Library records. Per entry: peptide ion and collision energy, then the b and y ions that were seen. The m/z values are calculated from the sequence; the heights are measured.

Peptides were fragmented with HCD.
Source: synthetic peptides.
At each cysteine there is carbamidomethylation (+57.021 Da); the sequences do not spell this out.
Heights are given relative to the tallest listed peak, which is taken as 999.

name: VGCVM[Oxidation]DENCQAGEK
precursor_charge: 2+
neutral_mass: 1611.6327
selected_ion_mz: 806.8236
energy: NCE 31
peaks:
- [147.1128, 88, "y1"]
- [317.1278, 395, "b3"]
- [333.1768, 151, "y3"]
- [404.2140, 147, "y4"]
- [532.2725, 41, "y5"]
- [599.2292, 46, "y10^2"]
- [648.7634, 83, "y11^2"]
- [692.3032, 93, "y6"]
- [728.7787, 58, "y12^2"]
- [806.3461, 999, "y7"]
- [935.3887, 106, "y8"]
- [1050.4156, 227, "y9"]
- [1197.4510, 308, "y10"]
- [1296.5195, 92, "y11"]

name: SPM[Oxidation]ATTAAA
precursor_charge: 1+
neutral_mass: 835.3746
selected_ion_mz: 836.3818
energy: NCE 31
peaks:
- [332.1275, 380, "b3"]
- [403.1646, 999, "b4"]
- [504.2122, 531, "b5"]
- [676.2971, 331, "b7"]

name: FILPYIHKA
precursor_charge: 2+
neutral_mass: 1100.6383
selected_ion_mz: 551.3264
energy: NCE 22
peaks:
- [218.1499, 56, "y2"]
- [261.1598, 714, "b2"]
- [355.2088, 41, "y3"]
- [364.7081, 72, "y6^2"]
- [374.2438, 275, "b3"]
- [421.2502, 475, "y7^2"]
- [468.2929, 12, "y4"]
- [471.2966, 6, "b4"]
- [477.7922, 27, "y8^2"]
- [506.8026, 24, "b8^2"]
- [631.3562, 19, "y5"]
- [634.3599, 6, "b5"]
- [728.4090, 999, "y6"]
- [747.4440, 15, "b6"]
- [841.4930, 518, "y7"]
- [884.5029, 42, "b7"]
- [954.5771, 13, "y8"]

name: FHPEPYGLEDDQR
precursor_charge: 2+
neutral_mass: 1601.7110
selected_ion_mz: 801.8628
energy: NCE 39
peaks:
- [175.1190, 237, "y1"]
- [285.1346, 999, "b2"]
- [303.1775, 959, "y2"]
- [382.1874, 34, "b3"]
- [418.2045, 163, "y3"]
- [511.2299, 11, "b4"]
- [533.2314, 77, "y4"]
- [546.7515, 45, "y9^2"]
- [662.2740, 58, "y5"]
- [775.3581, 44, "y6"]
- [832.3795, 194, "y7"]
- [995.4429, 120, "y8"]
- [1092.4956, 436, "y9"]
- [1221.5382, 45, "y10"]
- [1318.5909, 442, "y11"]

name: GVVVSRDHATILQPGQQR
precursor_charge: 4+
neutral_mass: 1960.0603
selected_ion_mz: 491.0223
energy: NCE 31
peaks:
- [157.0972, 45, "b2"]
- [175.1190, 117, "y1"]
- [256.1656, 39, "b3"]
- [293.1588, 288, "y5^2"]
- [303.1775, 49, "y2"]
- [425.7301, 123, "b8^2"]
- [431.2361, 83, "y3"]
- [461.2487, 207, "b9^2"]
- [488.2576, 272, "y4"]
- [511.7725, 689, "b10^2"]
- [568.3146, 251, "b11^2"]
- [569.3079, 65, "y15^3"]
- [585.3104, 999, "y5"]
- [624.8566, 83, "b12^2"]
- [713.3689, 40, "y6"]
- [850.4530, 31, "b8"]
- [921.4901, 23, "b9"]

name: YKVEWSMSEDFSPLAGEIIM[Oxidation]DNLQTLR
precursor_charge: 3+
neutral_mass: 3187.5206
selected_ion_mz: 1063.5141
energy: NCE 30
peaks:
- [175.1190, 410, "y1"]
- [288.2030, 206, "y2"]
- [292.1656, 171, "b2"]
- [389.2507, 595, "y3"]
- [391.2340, 96, "b3"]
- [503.7529, 51, "y8^2"]
- [517.3093, 512, "y4"]
- [520.2766, 130, "b4"]
- [560.2950, 222, "y9^2"]
- [616.8370, 21, "y10^2"]
- [630.3933, 201, "y5"]
- [706.3559, 165, "b5"]
- [744.4363, 444, "y6"]
- [793.3879, 120, "b6"]
- [793.8452, 89, "b13^2"]
- [850.4560, 296, "y15^2"]
- [859.4632, 853, "y7"]
- [885.9058, 104, "b15^2"]
- [914.4166, 35, "b16^2"]
- [924.4284, 138, "b7"]
- [978.9379, 97, "b17^2"]
- [1006.4986, 999, "y8"]
- [1119.5826, 944, "y9"]
- [1140.5031, 75, "b9"]
- [1232.6667, 338, "y10"]
- [1255.5299, 125, "b10"]
- [1361.7094, 97, "y11"]
- [1402.5984, 140, "b11"]
- [1418.7308, 458, "y12"]
- [1489.6304, 296, "b12"]

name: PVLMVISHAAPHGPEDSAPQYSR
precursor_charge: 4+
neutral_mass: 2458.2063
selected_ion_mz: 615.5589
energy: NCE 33
peaks:
- [175.1190, 79, "y1"]
- [197.1284, 797, "b2"]
- [262.1510, 61, "y2"]
- [310.2125, 310, "b3"]
- [325.6665, 829, "y5^2"]
- [361.1850, 22, "y6^2"]
- [418.5656, 29, "b12^3"]
- [425.2143, 201, "y3"]
- [437.5728, 36, "b13^3"]
- [439.2519, 73, "b8^2"]
- [441.2530, 171, "b4"]
- [474.7704, 76, "b9^2"]
- [510.2890, 64, "b10^2"]
- [512.9379, 27, "b15^3"]
- [526.7358, 6, "y9^2"]
- [540.3214, 157, "b5"]
- [551.2802, 106, "b16^3"]
- [553.2729, 194, "y4"]
- [558.8154, 18, "b11^2"]
- [573.9326, 110, "y16^3"]
- [575.2622, 138, "y10^2"]
- [580.2909, 90, "b17^3"]
- [602.9433, 94, "y17^3"]
- [603.7729, 88, "y11^2"]
- [627.3448, 52, "b12^2"]
- [640.6380, 89, "y18^3"]
- [650.3256, 999, "y5"]
- [653.4055, 51, "b6"]
- [655.8555, 31, "b13^2"]
- [672.3024, 124, "y12^2"]
- [673.6608, 112, "y19^3"]
- [717.3409, 154, "y20^3"]
- [720.8287, 158, "y13^2"]
- [733.3615, 7, "b21^3"]
- [740.4375, 29, "b7"]
- [755.0356, 352, "y21^3"]
- [756.3473, 97, "y14^2"]
- [768.9032, 10, "b15^2"]
- [788.0585, 98, "y22^3"]
- [791.8658, 154, "y15^2"]
- [808.3948, 215, "y7"]
- [826.4167, 39, "b16^2"]
- [860.3953, 120, "y16^2"]
- [869.9327, 49, "b17^2"]
- [903.9113, 240, "y17^2"]
- [905.4512, 61, "b18^2"]
- [923.4218, 124, "y8"]
- [948.5335, 27, "b9"]
- [960.4534, 132, "y18^2"]
- [1009.9875, 98, "y19^2"]
- [1019.5707, 82, "b10"]
- [1052.4644, 58, "y9"]
- [1075.5078, 49, "y20^2"]
- [1149.5171, 87, "y10"]
- [1206.5386, 128, "y11"]
- [1253.6824, 7, "b12"]
- [1343.5974, 17, "y12"]
- [1440.6503, 53, "y13"]
- [1511.6874, 9, "y14"]

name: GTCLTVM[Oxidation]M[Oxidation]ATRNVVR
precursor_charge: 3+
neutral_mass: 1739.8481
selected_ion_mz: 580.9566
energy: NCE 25
peaks:
- [159.0764, 115, "b2"]
- [175.1190, 82, "y1"]
- [319.1071, 157, "b3"]
- [432.1911, 50, "b4"]
- [481.7636, 31, "y8^2"]
- [533.2388, 21, "b5"]
- [555.2814, 183, "y9^2"]
- [604.8156, 348, "y10^2"]
- [627.7856, 13, "b11^2"]
- [655.3394, 999, "y11^2"]
- [711.8814, 557, "y12^2"]
- [783.8755, 22, "b14^2"]
- [791.8967, 451, "y13^2"]

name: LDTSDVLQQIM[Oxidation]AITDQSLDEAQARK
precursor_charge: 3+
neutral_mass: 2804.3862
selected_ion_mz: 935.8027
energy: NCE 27
peaks:
- [147.1128, 21, "y1"]
- [229.1183, 332, "b2"]
- [303.2139, 31, "y2"]
- [330.1660, 140, "b3"]
- [351.6983, 40, "y6^2"]
- [374.2510, 52, "y3"]
- [409.2118, 14, "y7^2"]
- [417.1980, 42, "b4"]
- [465.7538, 20, "y8^2"]
- [502.3096, 48, "y4"]
- [509.2698, 35, "y9^2"]
- [532.2249, 233, "b5"]
- [573.2991, 53, "y10^2"]
- [573.3467, 80, "y5"]
- [630.8126, 59, "y11^2"]
- [631.2933, 369, "b6"]
- [681.3364, 161, "y12^2"]
- [702.3893, 157, "y6"]
- [737.8784, 82, "y13^2"]
- [744.3774, 138, "b7"]
- [773.3970, 138, "y14^2"]
- [817.4163, 105, "y7"]
- [846.9147, 270, "y15^2"]
- [872.4360, 82, "b8"]
- [903.4567, 349, "y16^2"]
- [967.4860, 470, "y17^2"]
- [1000.4946, 115, "b9"]
- [1017.5323, 93, "y9"]
- [1031.5153, 711, "y18^2"]
- [1088.0574, 999, "y19^2"]
- [1113.5786, 35, "b10"]
- [1137.5916, 223, "y20^2"]
- [1145.5909, 125, "y10"]
- [1195.1050, 200, "y21^2"]
- [1238.6211, 221, "y22^2"]
- [1260.6140, 97, "b11"]
- [1260.6179, 97, "y11"]
- [1289.1449, 148, "y23^2"]
- [1331.6511, 18, "b12"]
- [1346.6583, 94, "y24^2"]
- [1361.6655, 201, "y12"]
- [1474.7496, 54, "y13"]
- [1545.7828, 50, "b14"]
- [1545.7867, 50, "y14"]
- [1692.8221, 38, "y15"]

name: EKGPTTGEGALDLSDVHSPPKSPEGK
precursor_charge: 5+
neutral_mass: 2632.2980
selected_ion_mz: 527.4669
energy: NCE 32
peaks:
- [147.1128, 128, "y1"]
- [204.1343, 270, "y2"]
- [215.6185, 42, "y4^2"]
- [258.1448, 53, "b2"]
- [315.1663, 49, "b3"]
- [388.2120, 66, "y11^3"]
- [412.2191, 65, "b4"]
- [420.2347, 106, "y8^2"]
- [430.2296, 240, "y4"]
- [455.5650, 152, "y13^3"]
- [463.7507, 92, "y9^2"]
- [493.2597, 221, "y14^3"]
- [513.2667, 82, "b5"]
- [517.2617, 188, "y5"]
- [521.2642, 76, "b11^2"]
- [531.6020, 163, "y15^3"]
- [532.2802, 265, "y10^2"]
- [569.2967, 252, "y16^3"]
- [581.8144, 193, "y11^2"]
- [611.9829, 34, "y18^3"]
- [614.3144, 42, "b6"]
- [635.3197, 89, "b13^2"]
- [639.3279, 347, "y12^2"]
- [671.3359, 71, "b7"]
- [682.8439, 999, "y13^2"]
- [706.3552, 27, "b21^3"]
- [736.3492, 25, "b15^2"]
- [739.3859, 568, "y14^2"]
- [741.3694, 37, "y22^3"]
- [742.4094, 103, "y7"]
- [796.8994, 889, "y15^2"]
- [800.3785, 55, "b8"]
- [839.4622, 520, "y8"]
- [853.4414, 233, "y16^2"]
- [857.4000, 89, "b9"]
- [917.4707, 107, "y18^2"]
- [926.4942, 251, "y9"]
- [1063.5531, 71, "y10"]

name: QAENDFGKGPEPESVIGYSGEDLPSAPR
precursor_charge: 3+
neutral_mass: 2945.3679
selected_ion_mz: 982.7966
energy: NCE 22
peaks:
- [175.1190, 99, "y1"]
- [272.1717, 246, "y2"]
- [343.2088, 79, "y3"]
- [527.2936, 999, "y5"]
- [640.3777, 250, "y6"]
- [681.3384, 66, "y13^2"]
- [755.4046, 236, "y7"]
- [793.3601, 266, "b15^2"]
- [838.9099, 222, "y16^2"]
- [849.9021, 280, "b16^2"]
- [878.4128, 311, "b17^2"]
- [884.4472, 198, "y8"]
- [941.4687, 610, "y9"]
- [951.9576, 94, "y18^2"]
- [959.9445, 157, "b18^2"]
- [1003.4605, 200, "b19^2"]
- [1028.5007, 655, "y10"]
- [1096.4926, 107, "b21^2"]
- [1154.0060, 126, "b22^2"]
- [1191.5641, 328, "y11"]
- [1210.5481, 227, "b23^2"]
- [1248.5854, 912, "y12"]
- [1259.0745, 139, "b24^2"]

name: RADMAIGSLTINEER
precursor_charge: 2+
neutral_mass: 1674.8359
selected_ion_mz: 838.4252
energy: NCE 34
peaks:
- [175.1190, 999, "y1"]
- [304.1616, 527, "y2"]
- [343.1725, 781, "b3"]
- [658.3341, 169, "b6"]
- [915.4717, 201, "b9"]
- [1016.5193, 247, "b10"]
- [1018.5164, 297, "y9"]
- [1131.6005, 233, "y10"]
- [1333.6780, 328, "y12"]
- [1501.7316, 132, "b14"]
- [1519.7421, 162, "y14"]